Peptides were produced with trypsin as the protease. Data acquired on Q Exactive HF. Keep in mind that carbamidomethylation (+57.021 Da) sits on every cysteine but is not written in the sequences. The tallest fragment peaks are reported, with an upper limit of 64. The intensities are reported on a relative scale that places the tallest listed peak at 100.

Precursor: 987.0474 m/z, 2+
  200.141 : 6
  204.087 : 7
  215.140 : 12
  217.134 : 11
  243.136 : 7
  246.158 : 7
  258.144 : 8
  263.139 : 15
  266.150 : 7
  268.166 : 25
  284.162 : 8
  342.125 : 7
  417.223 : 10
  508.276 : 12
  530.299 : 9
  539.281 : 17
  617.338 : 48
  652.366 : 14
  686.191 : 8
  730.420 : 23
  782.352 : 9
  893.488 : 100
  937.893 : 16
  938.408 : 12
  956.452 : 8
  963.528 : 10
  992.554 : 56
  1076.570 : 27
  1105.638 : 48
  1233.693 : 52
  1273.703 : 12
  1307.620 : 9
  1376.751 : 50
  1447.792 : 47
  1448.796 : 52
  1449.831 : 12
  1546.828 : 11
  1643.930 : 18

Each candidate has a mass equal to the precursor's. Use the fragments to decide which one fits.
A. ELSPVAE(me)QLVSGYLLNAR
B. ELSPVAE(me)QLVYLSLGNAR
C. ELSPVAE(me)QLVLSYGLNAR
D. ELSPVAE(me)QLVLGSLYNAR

Answer B: ELSPVAE(me)QLVYLSLGNAR. Matched b and y ions: 9 for A, 13 for B, 10 for C and 9 for D.

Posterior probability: 0.90
Annotation: 215.140 is a2; 243.136 is b2; 246.158 is y2; 258.144 is internal-SLG; 263.139 is internal-VY; 266.150 is internal-SPV-18; 268.166 is internal-PVA; 284.162 is internal-SPV; 417.223 is y4; 508.276 is b5-18; 530.299 is y5; 539.281 is internal-PVAE(me)Q; 617.338 is y6; 652.366 is internal-PVAE(me)QL; 730.420 is y7; 893.488 is y8; 963.528 is b9-18; 992.554 is y9; 1105.638 is y10; 1233.693 is y11; 1376.751 is y12; 1447.792 is y13; 1448.796 is y13 isotope; 1643.930 is y15